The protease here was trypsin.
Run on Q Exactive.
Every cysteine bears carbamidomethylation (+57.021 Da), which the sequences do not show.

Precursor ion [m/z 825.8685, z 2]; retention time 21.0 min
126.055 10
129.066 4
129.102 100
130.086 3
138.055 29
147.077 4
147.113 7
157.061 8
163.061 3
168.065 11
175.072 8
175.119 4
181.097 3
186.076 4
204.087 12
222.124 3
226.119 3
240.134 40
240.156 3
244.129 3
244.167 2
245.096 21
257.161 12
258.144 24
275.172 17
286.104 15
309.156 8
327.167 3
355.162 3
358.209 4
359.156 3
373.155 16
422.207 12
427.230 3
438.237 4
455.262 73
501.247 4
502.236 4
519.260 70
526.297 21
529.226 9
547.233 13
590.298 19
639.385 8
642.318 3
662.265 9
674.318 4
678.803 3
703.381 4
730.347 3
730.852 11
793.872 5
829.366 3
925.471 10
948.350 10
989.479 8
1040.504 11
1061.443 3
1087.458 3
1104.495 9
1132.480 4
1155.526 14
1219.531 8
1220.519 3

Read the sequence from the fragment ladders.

Neutral mass 1649.722 Da (precursor m/z 825.8685, 2+).

Series: y; read from: C-terminus; start: water plus a proton (19.018):
y1 147.113: +128.095 = K
y2 275.172: +128.059 = Q
y3 422.207: +147.035 = M(+15.99)
y4 519.260: +97.053 = P
y5 590.298: +71.038 = A
y6 703.381: +113.083 = L/I
y? 989.479: +286.098 = an unassigned stretch
y? 1104.495: +115.016 = D
y? 1219.531: +115.036 = D
Remaining mass between the last y ion and MH+: 431.20 = an unassigned stretch

b series, reading in from the N-terminus, initial value a proton (1.007):
b2 175.072: +174.065 = a mass that would fit S + S
b? 547.233: +372.161 = a mass that would fit W + W
b? 662.265: +115.032 = D
b? 948.350: +286.085 = an unassigned stretch
b? 1061.443: +113.093 = L/I
b? 1132.480: +71.037 = A

Joining the ladders at b 175.072 and y 1219.531: 257.13 = a gap, perhaps A + W, or E + K, or R + T

Combined: {174.065}{257.13}DD{286.085}LAPM[Oxidation]QK. These steps give only the mass of each gap. Mass does not tell L from I, so L stands for either.

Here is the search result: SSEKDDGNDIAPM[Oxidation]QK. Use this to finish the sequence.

Gap 174.065 -> SS (174.064)
Gap 257.13 -> EK (257.138)
Gap 286.085 -> GND (286.091)
Its calculated mass is 1649.720 Da, and the precursor gives 1649.722.

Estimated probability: 99%
Fragment matches: 147.113: y1; 275.172: y2; 422.207: y3; 519.260: y4; 590.298: y5; 703.381: y6; 989.479: y9; 1104.495: y10; 1219.531: y11; 674.318: y12++; 175.072: b2; 547.233: b5; 662.265: b6; 948.350: b9; 1061.443: b10; 1132.480: b11; 129.102: y1-H2O; 130.086: y1-NH3; 257.161: y2-H2O; 258.144: y2-NH3; 358.209: y3-CH4SO; 455.262: y4-CH4SO; 501.247: y4-H2O; 502.236: y4-NH3; 526.297: y5-CH4SO; 639.385: y6-CH4SO; 925.471: y9-CH4SO; 1040.504: y10-CH4SO; 1087.458: y10-NH3; 1155.526: y11-CH4SO; 642.318: y12-CH4SO++; 157.061: b2-H2O; 286.104: b3-H2O; 529.226: b5-H2O; 147.077: a2; 793.872: p-CH4SO++; 359.156: int(KDD); 373.155: int(PM[Oxidation]Q)